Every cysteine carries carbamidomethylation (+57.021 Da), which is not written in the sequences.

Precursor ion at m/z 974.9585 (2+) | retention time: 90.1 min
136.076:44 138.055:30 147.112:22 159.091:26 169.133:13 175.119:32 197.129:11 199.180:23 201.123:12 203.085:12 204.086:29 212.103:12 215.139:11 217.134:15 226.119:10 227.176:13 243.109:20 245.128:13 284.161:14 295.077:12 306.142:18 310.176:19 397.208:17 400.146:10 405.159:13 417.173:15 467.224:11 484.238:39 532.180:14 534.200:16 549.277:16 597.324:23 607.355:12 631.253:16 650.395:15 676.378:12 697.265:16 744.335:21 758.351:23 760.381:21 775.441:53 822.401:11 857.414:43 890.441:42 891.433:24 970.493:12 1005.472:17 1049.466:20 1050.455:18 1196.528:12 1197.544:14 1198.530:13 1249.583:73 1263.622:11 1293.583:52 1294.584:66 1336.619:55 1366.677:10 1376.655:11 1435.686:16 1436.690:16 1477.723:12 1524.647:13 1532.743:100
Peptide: SSNQPVSPFDIFYYER (very strong, 99%)
Molecular formula: C90H125N21O28
Calculated monoisotopic mass: 1947.9003 Da
Precursor mass error: +1.1 ppm
Matched intensity: 31%
Bond coverage: 8 of 15
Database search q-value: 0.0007
Source protein: CUB domain-containing protein (JEQ12_011725, A0A836CSK9)
Position in protein: 116-131
Organism: Ovis aries
Order taken from the database: S1-Q4, P8-F9, I11-Y13, Y14-E15
Peaks accounted for: 175.119 is y1 +R | 467.224 is y3 +YE | 890.441 is y6 +IFY | 1005.472 is y7 +D | 1249.583 is y9 +PF | 1336.619 is y10 +S | 1435.686 is y11 +V | 1532.743 is y12 +P | 417.173 is b4 | 400.146 is b4-NH3 | 284.161 is internal PVS | 136.076 is imm(Y) | 1436.690 is y11+i

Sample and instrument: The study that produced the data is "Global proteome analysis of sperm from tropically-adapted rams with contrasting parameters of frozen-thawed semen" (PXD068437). This one is from Ovis aries. Sample conditions: strain: hair sheep. The protein sample was treated with trypsin for digestion. The measurements were made on Q Exactive Plus.